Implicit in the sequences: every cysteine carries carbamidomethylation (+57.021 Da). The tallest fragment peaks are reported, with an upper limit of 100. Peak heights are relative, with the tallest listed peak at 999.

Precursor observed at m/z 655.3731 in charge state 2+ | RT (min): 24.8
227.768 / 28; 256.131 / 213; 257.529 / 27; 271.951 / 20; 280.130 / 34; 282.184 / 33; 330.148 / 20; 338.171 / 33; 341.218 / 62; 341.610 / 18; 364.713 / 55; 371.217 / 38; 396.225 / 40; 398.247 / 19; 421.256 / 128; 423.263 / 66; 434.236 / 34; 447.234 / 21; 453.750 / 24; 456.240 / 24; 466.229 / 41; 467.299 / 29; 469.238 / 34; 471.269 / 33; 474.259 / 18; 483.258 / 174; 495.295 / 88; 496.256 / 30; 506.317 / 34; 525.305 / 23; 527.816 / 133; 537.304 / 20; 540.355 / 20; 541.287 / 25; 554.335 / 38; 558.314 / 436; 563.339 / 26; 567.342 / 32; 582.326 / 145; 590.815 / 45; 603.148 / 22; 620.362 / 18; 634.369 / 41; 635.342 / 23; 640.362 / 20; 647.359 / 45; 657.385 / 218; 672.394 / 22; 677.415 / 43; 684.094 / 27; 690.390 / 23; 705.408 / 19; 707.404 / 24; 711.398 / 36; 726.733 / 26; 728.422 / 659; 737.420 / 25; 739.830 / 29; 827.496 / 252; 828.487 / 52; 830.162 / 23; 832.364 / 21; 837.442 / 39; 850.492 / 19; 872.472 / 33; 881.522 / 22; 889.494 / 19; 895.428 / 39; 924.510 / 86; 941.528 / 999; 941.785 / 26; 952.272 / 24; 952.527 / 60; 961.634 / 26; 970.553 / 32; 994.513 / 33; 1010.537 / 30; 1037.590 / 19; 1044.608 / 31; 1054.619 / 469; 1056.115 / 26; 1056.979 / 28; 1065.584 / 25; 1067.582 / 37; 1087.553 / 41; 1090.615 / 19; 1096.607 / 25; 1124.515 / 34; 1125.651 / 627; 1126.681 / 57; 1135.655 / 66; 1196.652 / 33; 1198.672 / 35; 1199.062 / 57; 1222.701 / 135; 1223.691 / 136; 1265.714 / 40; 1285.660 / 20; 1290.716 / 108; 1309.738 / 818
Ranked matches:
1. SPAINVAVHVFR (confidence 99%)
PTMs: none
Molecular formula: C60H96N18O15
Calculated mass: 1308.7303 Da
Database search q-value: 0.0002
From protein: Transthyretin (TTR, P02766)
Position in protein: 43-54
Species: Homo sapiens
Neutral mass: 1308.732 Da
Termini: one end was not made by the enzyme
Order not fixed by the main ion series: V10-R12
Annotation:
* 421.256 = y3
* 558.314 = y4
* 657.385 = y5
* 728.422 = y6
* 364.713 = y6(2+)
* 827.496 = y7
* 941.528 = y8
* 471.269 = y8(2+)
* 1054.619 = y9
* 527.816 = y9(2+)
* 1125.651 = y10
* 563.339 = y10(2+)
* 1222.701 = y11
* 256.131 = b3
* 483.258 = b5
* 582.326 = b6
* 889.494 = b9
* 541.287 = y4-NH3
* 640.362 = y5-NH3
* 711.398 = y6-NH3
* 924.510 = y8-NH3
* 1037.590 = y9-NH3
* 466.229 = b5-NH3
* 635.342 = b7-H2O
* 872.472 = b9-NH3
* 970.553 = b10-H2O
* 554.335 = a6
* 1309.738 = prec
* 282.184 = int(PAI)
* 396.225 = int(PAIN)
* 495.295 = int(PAINV)

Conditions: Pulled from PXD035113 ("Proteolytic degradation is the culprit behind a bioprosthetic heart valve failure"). The specimen is from Homo sapiens. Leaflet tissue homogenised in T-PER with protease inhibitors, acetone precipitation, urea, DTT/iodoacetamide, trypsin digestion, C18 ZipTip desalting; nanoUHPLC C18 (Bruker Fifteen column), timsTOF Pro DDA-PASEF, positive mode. Peptides were produced with trypsin as the protease.